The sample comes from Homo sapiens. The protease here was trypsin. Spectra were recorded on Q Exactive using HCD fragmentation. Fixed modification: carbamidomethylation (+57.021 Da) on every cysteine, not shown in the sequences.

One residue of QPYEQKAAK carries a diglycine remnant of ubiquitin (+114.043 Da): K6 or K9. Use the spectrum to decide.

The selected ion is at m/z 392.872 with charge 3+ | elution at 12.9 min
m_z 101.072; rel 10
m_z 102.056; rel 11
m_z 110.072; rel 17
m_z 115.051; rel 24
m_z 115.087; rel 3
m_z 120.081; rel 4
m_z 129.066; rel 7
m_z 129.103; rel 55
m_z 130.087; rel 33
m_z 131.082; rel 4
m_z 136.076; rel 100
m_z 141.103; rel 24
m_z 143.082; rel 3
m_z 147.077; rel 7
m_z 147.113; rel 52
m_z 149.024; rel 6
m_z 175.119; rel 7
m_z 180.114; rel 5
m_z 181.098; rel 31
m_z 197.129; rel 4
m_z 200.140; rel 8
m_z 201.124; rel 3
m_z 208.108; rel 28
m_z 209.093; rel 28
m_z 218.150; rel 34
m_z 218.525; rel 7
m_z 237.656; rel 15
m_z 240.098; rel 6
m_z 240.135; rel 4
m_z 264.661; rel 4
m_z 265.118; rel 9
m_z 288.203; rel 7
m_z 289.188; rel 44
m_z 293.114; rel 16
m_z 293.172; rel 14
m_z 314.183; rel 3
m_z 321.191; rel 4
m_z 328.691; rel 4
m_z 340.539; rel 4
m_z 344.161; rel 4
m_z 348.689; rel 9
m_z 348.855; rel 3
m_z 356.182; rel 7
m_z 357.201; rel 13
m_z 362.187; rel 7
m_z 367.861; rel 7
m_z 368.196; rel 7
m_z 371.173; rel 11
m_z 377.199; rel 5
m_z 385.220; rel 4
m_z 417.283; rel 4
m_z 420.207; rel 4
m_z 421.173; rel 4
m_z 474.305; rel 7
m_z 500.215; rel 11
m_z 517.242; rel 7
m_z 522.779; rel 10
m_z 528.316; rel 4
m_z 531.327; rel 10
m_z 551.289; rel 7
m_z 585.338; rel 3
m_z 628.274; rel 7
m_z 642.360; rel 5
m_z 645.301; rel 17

The observation of y1+ at 147.113, y2+ at 218.150 and y3+ at 289.188 is consistent with K6 and inconsistent with K9. QPYEQK[GG]AAK, modified at K6.

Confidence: very strong, 99%
Fragment assignments: 147.11 (y1+), 218.15 (y2+), 289.19 (y3+), 531.33 (y4+), 129.10 (y1-H2O+), 130.09 (y1-NH3+), 200.14 (y2-H2O+), 201.12 (y2-NH3+), 642.36 (y5-NH3+), 208.11 (b2-H2O+), 209.09 (b2-NH3+), 371.17 (b3-H2O+), 500.22 (b4-H2O+), 628.27 (b5-H2O+), 101.07 (a1+), 115.09 (int. AA-CO), 143.08 (int. AA), 265.12 (int. YE-CO), 293.11 (int. YE), 314.18 (int. K[GG]A), 385.22 (int. K[GG]AA), 421.17 (int. YEQ), 102.06 (immonium E), 136.08 (immonium Y)